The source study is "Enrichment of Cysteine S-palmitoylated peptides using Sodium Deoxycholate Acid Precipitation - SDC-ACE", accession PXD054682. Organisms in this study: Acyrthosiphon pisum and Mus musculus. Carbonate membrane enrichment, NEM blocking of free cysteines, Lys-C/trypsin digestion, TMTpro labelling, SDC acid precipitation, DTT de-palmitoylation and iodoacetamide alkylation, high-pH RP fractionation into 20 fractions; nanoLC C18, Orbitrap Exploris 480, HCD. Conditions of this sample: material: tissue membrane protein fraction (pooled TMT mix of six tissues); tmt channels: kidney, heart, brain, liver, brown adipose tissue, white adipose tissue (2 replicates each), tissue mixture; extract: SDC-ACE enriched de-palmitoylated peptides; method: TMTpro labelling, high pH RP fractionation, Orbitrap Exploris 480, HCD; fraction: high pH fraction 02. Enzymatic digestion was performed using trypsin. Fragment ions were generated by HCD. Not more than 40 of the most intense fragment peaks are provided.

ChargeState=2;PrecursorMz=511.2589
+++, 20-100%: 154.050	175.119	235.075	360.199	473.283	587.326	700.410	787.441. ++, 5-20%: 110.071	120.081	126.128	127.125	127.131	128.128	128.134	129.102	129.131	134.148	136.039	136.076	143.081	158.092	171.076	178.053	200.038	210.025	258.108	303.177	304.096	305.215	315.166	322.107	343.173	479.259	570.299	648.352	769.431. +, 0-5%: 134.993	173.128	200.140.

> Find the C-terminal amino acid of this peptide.
The residue is arginine (R).

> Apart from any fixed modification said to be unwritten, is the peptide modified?
Yes, it is modified: oxidation on M2.

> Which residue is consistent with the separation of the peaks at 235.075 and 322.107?
The gap amounts to 87.032; the matching residue is serine (S) at residue mass 87.032.

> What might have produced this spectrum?
SM[Oxidation]SLNIGGAR
Confidence: very strong, 99%

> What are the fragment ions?
787.441,y(8)
587.326,y(6)
360.199,y(4)
700.410,y(7)
235.075,b(2)
175.119,y(1)
473.283,y(5)
171.076,b(2)-CH4SO
304.096,b(3)-H2O
322.107,b(3)
570.299,y(6)-NH3
769.431,y(8)-H2O
258.108,b(3)-CH4SO
343.173,y(4)-NH3
315.166,internal SLN
158.092,y(1)-NH3
479.259,precursor-CH4SO++
303.177,y(3)